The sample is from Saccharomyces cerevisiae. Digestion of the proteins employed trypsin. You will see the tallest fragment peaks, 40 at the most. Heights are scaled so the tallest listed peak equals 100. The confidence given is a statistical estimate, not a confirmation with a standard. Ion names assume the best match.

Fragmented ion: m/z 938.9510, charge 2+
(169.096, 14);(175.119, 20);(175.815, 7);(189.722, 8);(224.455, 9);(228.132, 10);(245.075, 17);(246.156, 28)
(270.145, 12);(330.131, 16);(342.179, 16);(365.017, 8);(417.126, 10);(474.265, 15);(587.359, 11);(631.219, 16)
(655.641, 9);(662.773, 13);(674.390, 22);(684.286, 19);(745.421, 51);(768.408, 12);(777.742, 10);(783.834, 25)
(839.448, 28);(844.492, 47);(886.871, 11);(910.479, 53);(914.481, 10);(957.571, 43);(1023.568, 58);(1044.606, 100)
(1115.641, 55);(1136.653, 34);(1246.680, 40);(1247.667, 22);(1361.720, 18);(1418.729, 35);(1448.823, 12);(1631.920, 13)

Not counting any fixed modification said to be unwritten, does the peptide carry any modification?
No, none to report.

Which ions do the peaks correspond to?
y1 +R (175.119), y2 +A (246.156), y4 +VE (474.265), y5 +I (587.359), y6 +S (674.390), y7 +A (745.421), y8 +V (844.492), y9 +L (957.571), y10 +S (1044.606), y11 +A (1115.641), y12 +M (1246.680), y13 +D (1361.720), y14 +G (1418.729), b3 +VDD (330.131), b6 +EGD (631.219), internal DE (245.075), internal DDEG (417.126)

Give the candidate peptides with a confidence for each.
VDDEGDMASLVASIVEAR - confident, 99%

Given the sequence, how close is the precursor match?
Error -0.5 ppm vs. calculated m/z 938.9515.

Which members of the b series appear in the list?
b3 and b6.

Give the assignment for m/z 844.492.
The peak at m/z 844.492 belongs to y8, i.e. the last 8 residues (VASIVEAR), charge 1+.

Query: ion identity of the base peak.
The m/z 1044.606 peak is y10, meaning the last 10 residues (SLVASIVEAR), charge 1+.